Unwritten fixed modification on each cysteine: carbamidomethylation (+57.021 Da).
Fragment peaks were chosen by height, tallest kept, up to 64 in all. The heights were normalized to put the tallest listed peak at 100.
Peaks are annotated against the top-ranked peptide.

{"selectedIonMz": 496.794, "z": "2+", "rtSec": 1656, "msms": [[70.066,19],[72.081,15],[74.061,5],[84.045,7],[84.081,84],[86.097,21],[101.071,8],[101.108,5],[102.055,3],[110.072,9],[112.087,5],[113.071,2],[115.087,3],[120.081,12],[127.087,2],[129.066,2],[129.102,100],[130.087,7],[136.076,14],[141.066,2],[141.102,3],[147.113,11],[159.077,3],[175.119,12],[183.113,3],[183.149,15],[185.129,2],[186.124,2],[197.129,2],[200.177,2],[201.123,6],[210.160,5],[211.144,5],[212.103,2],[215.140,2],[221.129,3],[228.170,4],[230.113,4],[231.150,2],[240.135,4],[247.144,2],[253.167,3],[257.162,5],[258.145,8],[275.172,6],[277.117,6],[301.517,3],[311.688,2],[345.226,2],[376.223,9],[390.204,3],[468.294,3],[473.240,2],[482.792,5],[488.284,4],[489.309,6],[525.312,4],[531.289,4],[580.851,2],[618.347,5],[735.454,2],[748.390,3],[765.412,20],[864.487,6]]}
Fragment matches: 147.113 y1 +K | 275.172 y2 +Q | 376.223 y3 +T | 489.309 y4 +L | 618.347 y5 +E | 765.412 y6 +F | 864.487 y7 +V | 228.170 b2 +KV | 129.102 y1-H2O | 130.087 y1-NH3 | 257.162 y2-H2O | 258.145 y2-NH3 | 748.390 y6-NH3 | 210.160 b2-H2O | 211.144 b2-NH3 | 101.108 a1 | 200.177 a2 | 488.284 parent-NH3(2+) | 390.204 internal FEL | 72.081 Imm-V | 74.061 Imm-T | 84.045 Imm-E-H2O | 84.081 Imm-K-NH3 | 86.097 Imm-L/I | 101.071 Imm-Q | 102.055 Imm-E | 120.081 Imm-F
Proposed peptides:
* KVFELTQK: confident, 99%
Mods: none | Intensity explained: 69% | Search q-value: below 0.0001 | Protein: Fumarate hydratase class I (OGH68_23660, A0ABY6IAZ1) | Taxon: Streptomyces peucetius | Neutral mass: 991.573 Da

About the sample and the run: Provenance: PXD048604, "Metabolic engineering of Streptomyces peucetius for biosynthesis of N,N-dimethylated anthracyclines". organism=Streptomyces peucetius subsp. caesius. Digestion was done with trypsin. The instrument was Q Exactive HF, and the fragmentation method was HCD.